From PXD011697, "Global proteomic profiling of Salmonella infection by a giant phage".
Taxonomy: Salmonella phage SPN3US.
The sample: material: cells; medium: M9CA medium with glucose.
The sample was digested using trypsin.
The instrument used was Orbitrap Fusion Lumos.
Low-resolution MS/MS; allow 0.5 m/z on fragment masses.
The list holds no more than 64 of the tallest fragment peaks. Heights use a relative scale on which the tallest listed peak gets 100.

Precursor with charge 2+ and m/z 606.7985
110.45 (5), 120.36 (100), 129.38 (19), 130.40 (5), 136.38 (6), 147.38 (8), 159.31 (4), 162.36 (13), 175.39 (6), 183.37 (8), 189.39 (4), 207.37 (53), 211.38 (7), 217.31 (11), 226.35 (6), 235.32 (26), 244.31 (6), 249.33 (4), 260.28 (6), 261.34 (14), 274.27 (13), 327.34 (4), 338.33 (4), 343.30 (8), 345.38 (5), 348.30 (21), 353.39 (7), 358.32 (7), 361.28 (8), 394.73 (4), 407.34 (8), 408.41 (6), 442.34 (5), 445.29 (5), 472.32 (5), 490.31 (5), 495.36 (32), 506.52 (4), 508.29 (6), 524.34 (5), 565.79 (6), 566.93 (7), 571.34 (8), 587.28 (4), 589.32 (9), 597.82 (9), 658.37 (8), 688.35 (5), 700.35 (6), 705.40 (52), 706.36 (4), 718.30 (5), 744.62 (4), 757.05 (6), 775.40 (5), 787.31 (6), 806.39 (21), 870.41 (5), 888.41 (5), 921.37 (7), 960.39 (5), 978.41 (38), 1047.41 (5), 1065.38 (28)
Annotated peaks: 207.37 is a2+; 705.40 is y6+; 978.41 is y9+; 495.36 is y4+; 1065.38 is y10+; 235.32 is b2+; 348.30 is y3+; 806.39 is y7+; 129.38 is y1-H2O+; 261.34 is y2+; 274.27 is b3-H2O+; 217.31 is b2-H2O+; 597.82 is prec-H2O++; 147.38 is y1+; 407.34 is b4+; 244.31 is y2-NH3+; 700.35 is b7-H2O+; 508.29 is b5+; 490.31 is b5-H2O+; 718.30 is b7+; 587.28 is b6-H2O+; 706.36 is y6+ iso1
Interpretation: FSGDTPIFSNK, probability 0.99
Modified residues: none
Formula: C55H81N13O18
Cleavages seen: 8 of 10
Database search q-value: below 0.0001
Protein: Uncharacterized protein (SPN3US_0232, G5DEX5)
Organism: Salmonella phage
Measured neutral mass: 1211.582 Da